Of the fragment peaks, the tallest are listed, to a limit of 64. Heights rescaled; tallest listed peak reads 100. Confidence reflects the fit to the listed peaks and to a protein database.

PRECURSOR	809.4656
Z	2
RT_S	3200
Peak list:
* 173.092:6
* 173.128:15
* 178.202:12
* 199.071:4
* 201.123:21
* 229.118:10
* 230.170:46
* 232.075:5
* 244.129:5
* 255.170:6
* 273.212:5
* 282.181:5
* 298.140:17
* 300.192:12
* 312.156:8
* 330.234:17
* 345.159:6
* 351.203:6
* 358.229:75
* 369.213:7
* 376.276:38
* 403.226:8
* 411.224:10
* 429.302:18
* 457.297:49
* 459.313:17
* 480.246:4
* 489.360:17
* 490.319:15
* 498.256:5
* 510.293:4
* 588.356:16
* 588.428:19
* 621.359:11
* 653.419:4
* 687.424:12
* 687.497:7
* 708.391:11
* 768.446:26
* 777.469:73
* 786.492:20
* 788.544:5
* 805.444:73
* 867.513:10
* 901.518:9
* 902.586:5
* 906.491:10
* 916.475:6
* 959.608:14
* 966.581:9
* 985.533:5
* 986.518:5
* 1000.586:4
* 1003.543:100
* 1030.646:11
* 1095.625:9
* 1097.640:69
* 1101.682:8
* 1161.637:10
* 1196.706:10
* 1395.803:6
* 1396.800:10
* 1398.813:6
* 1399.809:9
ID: [+229.1629]-QVPVDVVEM[+15.9949]K[+229.1629]
Reliability: 0.99
Also possible: none
Chemical formula: C66[13C]8H126N14[15N]2O21S
Calculated monoisotopic mass: 1616.9213 Da
Error: -2.9 ppm
Matched intensity: 52%
Bond coverage: 8 of 9
Taxon: Mus musculus
Neutral mass: 1616.917 Da
Stretches of unproven order: P3-V4
Labelled peaks:
358.229: b1
777.469: precursor-CH4SO²⁺
1097.640: y8-CH4SO
457.297: b2
230.170: cleaved tag
376.276: y1
768.446: b5
786.492: y5-CH4SO
429.302: a2
330.234: a1
459.313: y2-CH4SO
588.356: y3-CH4SO
687.424: y4-CH4SO
1196.706: y9-CH4SO
1161.637: y8
867.513: b6
411.224: internal-VPVD
901.518: y6-CH4SO
966.581: b7
1095.625: b8
312.156: internal-PVD
1000.586: y7-CH4SO
653.419: b4
510.293: internal-PVDVV

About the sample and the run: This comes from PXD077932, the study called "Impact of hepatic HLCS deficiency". The sample was prepared from Mus musculus. Experimental condition: run type: fraction series; material: liver; genotype: Hlcs floxed; time: 24 h fasted; tmt mix: eGFP-injected control and iCre-injected Hlcs liver knockout; fraction: 14. The proteins were cleaved with trypsin. Acquisition details: instrument Orbitrap Fusion Lumos, fragmentation HCD.